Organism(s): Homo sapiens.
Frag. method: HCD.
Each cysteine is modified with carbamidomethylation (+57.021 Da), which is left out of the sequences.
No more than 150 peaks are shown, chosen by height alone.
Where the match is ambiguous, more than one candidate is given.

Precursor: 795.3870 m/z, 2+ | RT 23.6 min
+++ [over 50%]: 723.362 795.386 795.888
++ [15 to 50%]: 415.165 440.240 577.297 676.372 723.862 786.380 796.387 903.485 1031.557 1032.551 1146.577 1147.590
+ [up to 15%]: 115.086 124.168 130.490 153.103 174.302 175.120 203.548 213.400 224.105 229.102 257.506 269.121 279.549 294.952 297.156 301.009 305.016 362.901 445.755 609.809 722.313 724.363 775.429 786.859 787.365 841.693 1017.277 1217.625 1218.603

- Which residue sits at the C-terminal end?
  Arginine, i.e. R.

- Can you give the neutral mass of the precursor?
  The value is 1588.759 Da, the product of (m/z − 1.00728) and 2.

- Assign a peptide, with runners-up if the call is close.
  #1 GSPMAN(deam)GAGAVVHHQR (prob. 99%)

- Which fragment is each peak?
  175.120 y1 | 224.105 b3-H2O | 229.102 internal PM | 415.165 internal PMAN(deam) | 440.240 y3 | 577.297 y4 | 676.372 y5 | 723.362 y14++ | 723.862 y14++ isotope | 724.363 y14++ 2nd isotope | 775.429 y6 | 786.380 precursor-H2O++ | 786.859 precursor-NH3++ | 787.365 precursor-NH3++ isotope | 795.386 precursor++ | 795.888 precursor++ isotope | 796.387 precursor++ 2nd isotope | 903.485 y8 | 1031.557 y10 | 1032.551 y10 isotope | 1146.577 y11 | 1147.590 y11 isotope | 1217.625 y12